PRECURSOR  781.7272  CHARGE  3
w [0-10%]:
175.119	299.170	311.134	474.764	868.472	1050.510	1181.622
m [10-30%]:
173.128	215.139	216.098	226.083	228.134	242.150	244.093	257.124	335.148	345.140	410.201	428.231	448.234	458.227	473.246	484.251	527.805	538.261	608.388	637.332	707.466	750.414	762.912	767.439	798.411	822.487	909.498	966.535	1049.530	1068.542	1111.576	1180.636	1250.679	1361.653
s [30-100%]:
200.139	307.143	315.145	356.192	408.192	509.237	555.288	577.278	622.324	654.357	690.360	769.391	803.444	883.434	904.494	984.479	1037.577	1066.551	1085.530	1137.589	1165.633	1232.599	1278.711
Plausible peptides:
1. NLQQAVLTNEFTTNFITTC[+57.0215]K	very strong
Elemental formula: C102H163N27O34S
Mass error: +0.9 ppm
Backbone bonds with an ion: 16 of 19
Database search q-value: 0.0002
Species: Arabidopsis thaliana
Observed mass: 2342.160 Da
Stretches of unproven order: N1-L2, T8-N9, C19-K20
Fragment matches: {"307.14": "y2", "408.19": "y3", "509.24": "y4", "622.32": "y5", "769.39": "y6", "883.43": "y7", "984.48": "y8", "1085.53": "y9", "1232.60": "y10", "1361.65": "y11", "228.13": "b2", "356.19": "b3", "484.25": "b4", "555.29": "b5", "654.36": "b6", "767.44": "b7", "1111.58": "b10", "538.26": "b5-17", "637.33": "b6-17", "750.41": "b7-17", "200.14": "a2", "215.14": "int. LT", "216.10": "int. TN", "226.08": "int. NE-18", "242.15": "int. LQ", "244.09": "int. NE", "257.12": "int. QQ", "299.17": "int. QAV", "345.14": "int. TNE", "458.23": "int. LTNE"}

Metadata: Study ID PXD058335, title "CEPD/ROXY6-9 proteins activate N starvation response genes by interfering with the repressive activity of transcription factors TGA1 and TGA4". The sample derives from Arabidopsis thaliana. Sample conditions: strain: Col-0; material: root; treatment: biotin 150 µM, 1 h; extract: streptavidin pull-down of biotinylated proteins. Digestion protease: trypsin. Tandem mass spectra were obtained on Q Exactive HF. Fragment m/z values are singly charged equivalents where a charge could be assigned, and as recorded otherwise.